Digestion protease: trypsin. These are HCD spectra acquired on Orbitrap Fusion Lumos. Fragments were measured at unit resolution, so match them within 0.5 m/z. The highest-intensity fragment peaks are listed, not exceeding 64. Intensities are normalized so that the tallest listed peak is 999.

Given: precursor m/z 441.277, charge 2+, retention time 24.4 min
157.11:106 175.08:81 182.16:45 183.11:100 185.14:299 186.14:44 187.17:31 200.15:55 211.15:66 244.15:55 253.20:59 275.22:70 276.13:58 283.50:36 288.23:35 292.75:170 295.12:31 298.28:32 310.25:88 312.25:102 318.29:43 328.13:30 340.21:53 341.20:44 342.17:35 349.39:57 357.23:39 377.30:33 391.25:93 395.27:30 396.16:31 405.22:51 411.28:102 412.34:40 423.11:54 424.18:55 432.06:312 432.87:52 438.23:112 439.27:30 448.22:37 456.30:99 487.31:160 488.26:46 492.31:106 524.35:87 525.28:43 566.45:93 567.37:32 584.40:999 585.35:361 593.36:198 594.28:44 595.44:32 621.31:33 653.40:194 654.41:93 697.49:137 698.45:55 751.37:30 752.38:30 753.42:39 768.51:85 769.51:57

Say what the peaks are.
mz,ion
157.11,a2
185.14,b2
275.22,y2
292.75,y5++
298.28,b3
377.30,b4-H2O
395.27,b4
432.06,parent-H2O++
487.31,y4
488.26,y4 isotope
492.31,b5
566.45,y5-H2O
584.40,y5
585.35,y5 isotope
697.49,y6
698.45,y6 isotope
768.51,y7

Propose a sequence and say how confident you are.
#1 LAIPPDKK (prob. 99%)

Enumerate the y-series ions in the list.
y2, y4, y5, y6 and y7.

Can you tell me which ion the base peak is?
The m/z 584.40 peak is y5, meaning the last 5 residues (PPDKK), charge 1+.